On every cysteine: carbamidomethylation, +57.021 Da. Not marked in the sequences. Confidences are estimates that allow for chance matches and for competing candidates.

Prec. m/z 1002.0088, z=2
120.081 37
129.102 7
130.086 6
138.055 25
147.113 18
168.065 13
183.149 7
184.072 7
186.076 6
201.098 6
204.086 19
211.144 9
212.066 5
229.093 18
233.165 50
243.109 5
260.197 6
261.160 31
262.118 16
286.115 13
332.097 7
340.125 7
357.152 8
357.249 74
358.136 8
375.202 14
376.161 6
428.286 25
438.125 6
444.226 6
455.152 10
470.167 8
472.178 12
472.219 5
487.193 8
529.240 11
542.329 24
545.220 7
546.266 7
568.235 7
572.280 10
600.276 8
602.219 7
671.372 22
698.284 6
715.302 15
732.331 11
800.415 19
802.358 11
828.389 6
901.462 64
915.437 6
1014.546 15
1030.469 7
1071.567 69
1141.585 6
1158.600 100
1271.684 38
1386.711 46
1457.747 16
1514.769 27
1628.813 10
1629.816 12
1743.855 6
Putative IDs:
#1 IFNNGADLSGITEENAPLK (high)
Calculated monoisotopic mass: 2002.0007 Da | Explained intensity: 81% | Bonds covered: 17 of 18 | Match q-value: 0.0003 | Measured neutral mass: 2002.003 Da
Identified fragments:
120.081 37 immonium F
129.102 7 y1-H2O
130.086 6 y1-NH3
138.055 25 ?
147.113 18 y1
168.065 13 ?
183.149 7 internal PL-CO
184.072 7 ?
186.076 6 ?
201.098 6 internal NN-CO
204.086 19 ?
211.144 9 internal PL
212.066 5 ?
229.093 18 internal NN
233.165 50 a2
243.109 5 internal NGA
260.197 6 y2
261.160 31 b2
262.118 16 internal FN
286.115 13 internal NNG
332.097 7 ?
340.125 7 ?
357.152 8 internal NNGA
357.249 74 y3
358.136 8 internal NGAD
375.202 14 b3
376.161 6 internal FNN
428.286 25 y4
438.125 6 ?
444.226 6 ?
455.152 10 ?
470.167 8 ?
472.178 12 ?
472.219 5 b4-NH3
487.193 8 ?
529.240 11 b5-NH3
542.329 24 y5
545.220 7 ?
546.266 7 b5
568.235 7 ?
572.280 10 ?
600.276 8 b6-NH3
602.219 7 ?
671.372 22 y6
698.284 6 ?
715.302 15 b7-NH3
732.331 11 b7
800.415 19 y7
802.358 11 ?
828.389 6 b8-NH3
901.462 64 y8
915.437 6 ?
1014.546 15 y9
1030.469 7 ?
1071.567 69 y10
1141.585 6 ?
1158.600 100 y11
1271.684 38 y12
1386.711 46 y13
1457.747 16 y14
1514.769 27 y15
1628.813 10 y16
1629.816 12 y16 isotope
1743.855 6 ?

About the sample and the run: The biological material was derived from Mus musculus. Sample details: material: blood plasma. The enzyme used for digestion was trypsin. Fragmentation type: HCD.